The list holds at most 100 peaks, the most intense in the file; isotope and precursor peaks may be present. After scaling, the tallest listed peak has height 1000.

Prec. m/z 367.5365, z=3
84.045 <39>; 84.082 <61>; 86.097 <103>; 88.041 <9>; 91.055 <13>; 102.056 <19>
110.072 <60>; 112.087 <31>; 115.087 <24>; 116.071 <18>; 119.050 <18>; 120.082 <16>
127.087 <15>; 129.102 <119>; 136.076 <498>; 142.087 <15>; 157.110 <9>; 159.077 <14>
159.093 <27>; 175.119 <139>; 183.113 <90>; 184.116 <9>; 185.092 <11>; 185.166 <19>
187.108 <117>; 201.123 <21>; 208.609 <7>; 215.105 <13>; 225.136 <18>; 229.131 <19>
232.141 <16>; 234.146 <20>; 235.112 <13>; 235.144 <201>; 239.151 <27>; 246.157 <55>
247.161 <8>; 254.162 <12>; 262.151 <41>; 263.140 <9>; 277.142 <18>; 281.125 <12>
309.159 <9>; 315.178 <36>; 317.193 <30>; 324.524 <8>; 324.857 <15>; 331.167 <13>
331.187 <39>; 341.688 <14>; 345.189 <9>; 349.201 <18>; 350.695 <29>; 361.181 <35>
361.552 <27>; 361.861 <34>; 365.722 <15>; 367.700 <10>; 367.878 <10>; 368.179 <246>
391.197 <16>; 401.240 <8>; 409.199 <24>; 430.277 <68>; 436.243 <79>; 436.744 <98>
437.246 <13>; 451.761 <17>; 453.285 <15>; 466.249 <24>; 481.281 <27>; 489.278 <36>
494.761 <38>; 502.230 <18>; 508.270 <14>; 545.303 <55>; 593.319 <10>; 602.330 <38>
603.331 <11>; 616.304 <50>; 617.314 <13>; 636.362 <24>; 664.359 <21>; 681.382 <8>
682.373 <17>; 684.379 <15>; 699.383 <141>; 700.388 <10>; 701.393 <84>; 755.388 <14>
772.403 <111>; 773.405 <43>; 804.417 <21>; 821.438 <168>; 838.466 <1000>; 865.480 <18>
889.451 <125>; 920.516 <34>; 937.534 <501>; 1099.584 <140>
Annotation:
y1	175.119
y2	246.157
y3	317.193
y4	430.277
y5	545.303
y7	838.466
y8	937.534
b2	263.140
y1-H2O	157.110
y2-NH3	229.131
y6-NH3	684.379
y7-NH3	821.438
y8-NH3	920.516
a2	235.144
p-NH3 3+	361.861
L/I immonium	86.097
D immonium	88.041
H immonium	110.072
R-NH3 immonium	112.087
Y immonium	136.076
y2 isotope	247.161
Candidates, best first:
#1 YVHRDLAAR (confidence 99%)
Modified residues: none; Elemental formula: C48H77N17O13; Calculated monoisotopic mass: 1099.5887 Da; Mass error: -0.9 ppm; Share of listed intensity explained: 53%; Cleavages seen: 7 of 8; Precursor neutral mass: 1099.588 Da; Residues the ladder does not order: H3-R4

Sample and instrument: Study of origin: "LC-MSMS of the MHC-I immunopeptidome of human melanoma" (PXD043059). Sample from Homo sapiens. Prep note: protease digestion skipped. Mass spectrometer used: orbitrap.